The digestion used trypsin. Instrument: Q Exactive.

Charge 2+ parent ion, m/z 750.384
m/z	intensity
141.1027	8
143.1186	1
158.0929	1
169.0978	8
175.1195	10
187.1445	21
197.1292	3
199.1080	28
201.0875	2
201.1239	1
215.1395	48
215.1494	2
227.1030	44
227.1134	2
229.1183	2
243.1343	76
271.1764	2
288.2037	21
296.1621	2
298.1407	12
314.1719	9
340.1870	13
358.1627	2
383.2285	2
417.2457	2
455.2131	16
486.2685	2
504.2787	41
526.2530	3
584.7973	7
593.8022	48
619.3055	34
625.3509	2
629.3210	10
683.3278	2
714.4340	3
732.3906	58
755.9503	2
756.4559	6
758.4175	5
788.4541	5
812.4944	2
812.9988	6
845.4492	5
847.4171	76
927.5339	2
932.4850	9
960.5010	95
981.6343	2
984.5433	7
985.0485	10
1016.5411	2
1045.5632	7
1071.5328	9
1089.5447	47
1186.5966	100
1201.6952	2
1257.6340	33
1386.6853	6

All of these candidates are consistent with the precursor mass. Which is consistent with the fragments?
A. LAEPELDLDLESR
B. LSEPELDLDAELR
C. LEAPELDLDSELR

C, namely LEAPELDLDSELR. Matched fragment ions of the b and y series: 11 for A, 5 for B and 16 for C.

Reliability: 99%
Peaks accounted for:
* 141.1027 = internal AP-CO
* 158.0929 = y1-NH3
* 169.0978 = internal AP
* 175.1195 = y1
* 199.1080 = internal PE-CO
* 201.0875 = internal EA
* 201.1239 = internal LD-CO
* 215.1395 = a2
* 227.1030 = internal PE
* 229.1183 = internal LD
* 243.1343 = b2
* 271.1764 = y2-NH3
* 288.2037 = y2
* 296.1621 = b3-H2O
* 298.1407 = internal EAP
* 314.1719 = b3
* 340.1870 = internal PEL
* 358.1627 = internal ELD
* 417.2457 = y3
* 455.2131 = internal PELD
* 486.2685 = y4-H2O
* 504.2787 = y4
* 584.7973 = y10-H2O^2+
* 593.8022 = y10^2+
* 619.3055 = y5
* 629.3210 = y11^2+
* 683.3278 = internal PELDLD
* 732.3906 = y6
* 847.4171 = y7
* 960.5010 = y8
* 1071.5328 = y9-H2O
* 1089.5447 = y9
* 1186.5966 = y10
* 1257.6340 = y11
* 1386.6853 = y12